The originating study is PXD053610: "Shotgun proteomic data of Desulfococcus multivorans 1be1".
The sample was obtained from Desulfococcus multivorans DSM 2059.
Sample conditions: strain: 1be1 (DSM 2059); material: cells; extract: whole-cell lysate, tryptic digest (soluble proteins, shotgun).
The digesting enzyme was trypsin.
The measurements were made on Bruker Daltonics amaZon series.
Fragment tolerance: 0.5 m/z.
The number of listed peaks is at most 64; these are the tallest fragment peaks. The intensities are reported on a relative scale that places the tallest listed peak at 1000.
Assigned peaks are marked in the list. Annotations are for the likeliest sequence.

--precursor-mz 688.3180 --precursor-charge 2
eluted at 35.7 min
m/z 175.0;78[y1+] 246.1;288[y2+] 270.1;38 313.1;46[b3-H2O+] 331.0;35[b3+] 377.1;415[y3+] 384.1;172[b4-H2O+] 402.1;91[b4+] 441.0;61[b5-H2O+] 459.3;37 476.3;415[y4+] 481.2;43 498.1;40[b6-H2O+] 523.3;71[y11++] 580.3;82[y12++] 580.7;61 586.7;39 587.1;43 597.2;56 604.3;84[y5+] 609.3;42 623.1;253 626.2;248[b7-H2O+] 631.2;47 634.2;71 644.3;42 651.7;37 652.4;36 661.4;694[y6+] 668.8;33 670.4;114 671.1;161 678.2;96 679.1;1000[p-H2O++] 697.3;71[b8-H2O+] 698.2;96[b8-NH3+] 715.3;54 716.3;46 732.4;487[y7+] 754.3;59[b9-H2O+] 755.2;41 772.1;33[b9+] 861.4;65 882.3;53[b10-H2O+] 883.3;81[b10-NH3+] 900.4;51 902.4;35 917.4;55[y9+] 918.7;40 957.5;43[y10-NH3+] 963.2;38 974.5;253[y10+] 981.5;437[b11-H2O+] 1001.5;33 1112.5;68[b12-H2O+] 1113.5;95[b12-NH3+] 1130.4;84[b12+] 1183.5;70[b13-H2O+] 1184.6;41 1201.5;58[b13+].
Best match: ESNAGGQAGQVMAR
Match probability: 99%
PTMs: none; Molecular formula: C53H90N20O21S; Error: -6.9 ppm; Backbone bonds with an ion: 11 of 13; Observed mass: 1374.621 Da